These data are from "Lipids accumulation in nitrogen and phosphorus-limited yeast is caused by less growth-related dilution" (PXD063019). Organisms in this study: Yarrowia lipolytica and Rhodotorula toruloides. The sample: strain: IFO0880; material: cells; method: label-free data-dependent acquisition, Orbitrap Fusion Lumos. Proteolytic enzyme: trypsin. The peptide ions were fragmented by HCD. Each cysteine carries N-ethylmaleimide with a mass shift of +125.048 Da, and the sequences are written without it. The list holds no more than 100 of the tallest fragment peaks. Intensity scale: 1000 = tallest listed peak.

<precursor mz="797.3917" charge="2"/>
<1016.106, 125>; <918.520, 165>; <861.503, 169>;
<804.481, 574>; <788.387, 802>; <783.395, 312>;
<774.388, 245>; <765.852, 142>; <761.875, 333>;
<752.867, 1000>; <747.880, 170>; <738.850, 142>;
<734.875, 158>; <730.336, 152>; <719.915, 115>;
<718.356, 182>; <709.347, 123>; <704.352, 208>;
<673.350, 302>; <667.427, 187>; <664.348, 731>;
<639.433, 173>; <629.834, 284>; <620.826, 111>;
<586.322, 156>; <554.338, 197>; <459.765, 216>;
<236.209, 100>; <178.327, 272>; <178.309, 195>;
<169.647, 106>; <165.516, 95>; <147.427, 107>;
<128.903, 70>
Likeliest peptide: RVLGQLHGGPSSCSA 99%
Modifications: only the fixed ones
Molecular formula: C66H108N22O22S
Monoisotopic mass: 1592.7729 Da
Explained intensity: 43%
Bond coverage: 7 of 14
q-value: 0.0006
Assigned peaks: 459.765 is b9^2+; 554.338 is b5; 586.322 is b12-18^2+; 667.427 is b6; 709.347 is b13^2+; 752.867 is b14^2+; 788.387 is precursor-18^2+; 804.481 is b7; 861.503 is b8; 918.520 is b9